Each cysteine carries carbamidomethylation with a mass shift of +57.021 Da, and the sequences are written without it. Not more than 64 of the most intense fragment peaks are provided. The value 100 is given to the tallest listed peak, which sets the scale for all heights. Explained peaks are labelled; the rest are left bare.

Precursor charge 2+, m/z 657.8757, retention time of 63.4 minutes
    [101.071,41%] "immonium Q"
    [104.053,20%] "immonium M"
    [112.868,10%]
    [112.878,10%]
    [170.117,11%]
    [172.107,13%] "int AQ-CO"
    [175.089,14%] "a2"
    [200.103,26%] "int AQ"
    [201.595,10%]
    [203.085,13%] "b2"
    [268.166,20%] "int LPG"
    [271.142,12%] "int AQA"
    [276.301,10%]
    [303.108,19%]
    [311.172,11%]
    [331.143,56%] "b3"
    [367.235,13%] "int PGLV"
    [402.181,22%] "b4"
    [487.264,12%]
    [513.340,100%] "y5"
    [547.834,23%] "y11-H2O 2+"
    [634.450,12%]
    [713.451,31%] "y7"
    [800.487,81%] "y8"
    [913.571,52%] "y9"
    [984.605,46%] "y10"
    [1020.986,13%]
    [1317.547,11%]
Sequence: MAQALSSLPGLVK [99%]
Mods: none | Elemental formula: C58H103N15O17S | Calculated monoisotopic mass: 1313.7377 Da | Precursor mass error: -0.7 ppm | Cleavages seen: 6 of 12 | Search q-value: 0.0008 | From protein: A-type flagellar hook-associated protein 2 (fliD, O33421) | Residues: 464-476 | Taxon: Pseudomonas aeruginosa | Residues whose order the peaks leave open: M1-A2, S7-L8, P9-K13

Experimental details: Species listed for the study: Pseudomonas aeruginosa and Achromobacter xylosoxidans. Digestion protease: trypsin. The peptides were measured on Q Exactive HF.